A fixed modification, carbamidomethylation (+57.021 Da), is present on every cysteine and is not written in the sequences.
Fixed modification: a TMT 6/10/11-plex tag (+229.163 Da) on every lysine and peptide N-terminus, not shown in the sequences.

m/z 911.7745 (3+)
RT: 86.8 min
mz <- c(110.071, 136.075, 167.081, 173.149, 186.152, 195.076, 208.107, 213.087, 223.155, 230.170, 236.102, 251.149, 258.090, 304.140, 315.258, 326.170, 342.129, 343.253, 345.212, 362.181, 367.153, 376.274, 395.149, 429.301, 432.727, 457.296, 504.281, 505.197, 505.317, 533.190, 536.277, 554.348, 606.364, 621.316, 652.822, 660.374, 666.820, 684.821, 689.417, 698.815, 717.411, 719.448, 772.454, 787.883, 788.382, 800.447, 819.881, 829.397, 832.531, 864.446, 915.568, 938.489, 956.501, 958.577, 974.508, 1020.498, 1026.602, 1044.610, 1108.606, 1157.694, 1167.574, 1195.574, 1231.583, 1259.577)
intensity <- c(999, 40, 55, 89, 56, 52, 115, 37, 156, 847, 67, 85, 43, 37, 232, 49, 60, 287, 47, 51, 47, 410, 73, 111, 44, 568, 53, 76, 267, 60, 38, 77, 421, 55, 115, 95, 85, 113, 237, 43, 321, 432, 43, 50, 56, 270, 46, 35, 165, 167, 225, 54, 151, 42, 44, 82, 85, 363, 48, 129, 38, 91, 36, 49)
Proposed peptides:
1. INPYM[Oxidation]SS[Phospho]PCHIEM[Oxidation]ILTEK (confidence 75%)
2. INPYM[Oxidation]S[Phospho]SPCHIEM[Oxidation]ILTEK (confidence 25%)
Too few site-determining ions to place the modification firmly.
Protein: Large ribosomal subunit protein uL22 (RPL17, P18621)
Position in protein: 136-153
Organism: Homo sapiens
Observed mass: 2732.302 Da
Fragment assignments for the leading candidate: 110.07 H immonium; 136.08 Y immonium; 223.16 int HI-CO; 230.17 intact tag; 251.15 int HI; 258.09 int PC; 315.26 a1; 343.25 b1; 376.27 y1; 395.15 int PCH; 429.30 a2; 457.30 b2; 505.32 y2; 554.35 b3; 606.36 y3; 689.42 a4; 717.41 b4; 719.45 y4; 800.45 b5-CH4SO; 832.53 y5; 864.45 b5; 915.57 y6-CH4SO; 1020.50 b7-H3PO4; 1044.61 y7-CH4SO; 1108.61 y7; 1157.69 y8-CH4SO

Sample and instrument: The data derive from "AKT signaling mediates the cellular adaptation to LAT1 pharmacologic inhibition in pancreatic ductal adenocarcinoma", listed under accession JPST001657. Sampled organism(s): Homo sapiens. Proteolysis was carried out with trypsin. Mass spectrometer used: Q Exactive.